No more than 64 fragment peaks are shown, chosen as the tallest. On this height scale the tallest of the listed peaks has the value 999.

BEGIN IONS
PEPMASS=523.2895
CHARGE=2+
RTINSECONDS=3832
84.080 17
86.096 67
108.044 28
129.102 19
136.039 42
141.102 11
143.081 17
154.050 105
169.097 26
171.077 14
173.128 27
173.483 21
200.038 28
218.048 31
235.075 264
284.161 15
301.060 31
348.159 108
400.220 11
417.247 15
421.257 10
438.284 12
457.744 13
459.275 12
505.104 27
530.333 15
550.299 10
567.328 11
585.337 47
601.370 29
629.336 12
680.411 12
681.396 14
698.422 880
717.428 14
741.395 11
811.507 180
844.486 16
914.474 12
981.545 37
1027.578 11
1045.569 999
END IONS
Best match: SM(ox)IPALREL
Reliability: firm, 99%
Alternatives: none close
Modifications: oxidation on M2
Molecular formula: C45H80N12O14S
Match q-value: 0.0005
Protein's organism: Homo sapiens
Residues whose order the peaks leave open: S1-M2, R7-E8
Fragment ions: 86.10 imm. L/I; 141.10 int. PA-CO; 169.10 int. PA; 171.08 b2-CH4SO; 235.08 b2; 284.16 b3-CH4SO; 348.16 b3; 400.22 y3-NH3; 417.25 y3; 438.28 int. PALR; 457.74 b8++; 530.33 y4; 567.33 int. PALRE; 601.37 y5; 629.34 b6; 680.41 y6-H2O; 681.40 y6-NH3; 698.42 y6; 811.51 y7; 914.47 b8; 1045.57 precursor

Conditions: Source organism: Homo sapiens. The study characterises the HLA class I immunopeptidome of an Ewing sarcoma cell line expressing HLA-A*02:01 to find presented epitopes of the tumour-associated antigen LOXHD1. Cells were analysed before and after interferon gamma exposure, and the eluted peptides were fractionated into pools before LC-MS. The sample: run type: fraction series; strain: SK-N-MC expressing HLA-A*02:01; material: cells; health: Ewing sarcoma; treatment: untreated; extract: HLA class I peptides (bb7.2 immunoprecipitation); fraction: 9. These are peptides measured without any protease digest. Note that the instrument was Orbitrap Fusion.